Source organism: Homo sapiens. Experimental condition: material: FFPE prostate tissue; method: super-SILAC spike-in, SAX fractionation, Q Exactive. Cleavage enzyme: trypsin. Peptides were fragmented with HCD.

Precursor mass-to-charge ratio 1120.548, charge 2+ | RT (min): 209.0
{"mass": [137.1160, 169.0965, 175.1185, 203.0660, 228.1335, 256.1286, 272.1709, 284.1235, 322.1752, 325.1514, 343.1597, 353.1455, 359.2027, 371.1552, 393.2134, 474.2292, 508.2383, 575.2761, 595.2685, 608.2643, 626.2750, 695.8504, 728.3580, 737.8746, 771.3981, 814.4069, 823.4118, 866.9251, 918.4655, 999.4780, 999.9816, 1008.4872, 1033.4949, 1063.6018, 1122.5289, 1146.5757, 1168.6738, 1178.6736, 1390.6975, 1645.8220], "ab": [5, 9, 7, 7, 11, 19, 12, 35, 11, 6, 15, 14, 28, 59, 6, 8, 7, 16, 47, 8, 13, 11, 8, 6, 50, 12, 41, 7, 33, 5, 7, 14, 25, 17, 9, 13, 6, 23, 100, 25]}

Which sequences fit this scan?
[Gln->pyro-Glu]-QLPADSPGTPFLDFPVTDSPR [99%]

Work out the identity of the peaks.
175.1185 [y1], 272.1709 [y2], 359.2027 [y3], 474.2292 [y4], 575.2761 [y5], 771.3981 [y7], 918.4655 [y8], 1033.4949 [y9], 1146.5757 [y10], 1390.6975 [y12], 695.8504 [y12^2+], 1645.8220 [y15], 823.4118 [y15^2+], 866.9251 [y16^2+], 1008.4872 [y19^2+], 322.1752 [b3], 393.2134 [b4], 508.2383 [b5], 595.2685 [b6], 814.4069 [y15-H2O^2+], 999.4780 [y19-H2O^2+], 999.9816 [y19-NH3^2+], 169.0965 [int(PA)], 203.0660 [int(DS)], 256.1286 [int(PGT)], 284.1235 [int(PAD)], 343.1597 [int(SPGT)], 371.1552 [int(PADS)]

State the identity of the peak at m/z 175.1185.
mz=175.1185; ion=y1; description=the last residue (R), charge 1+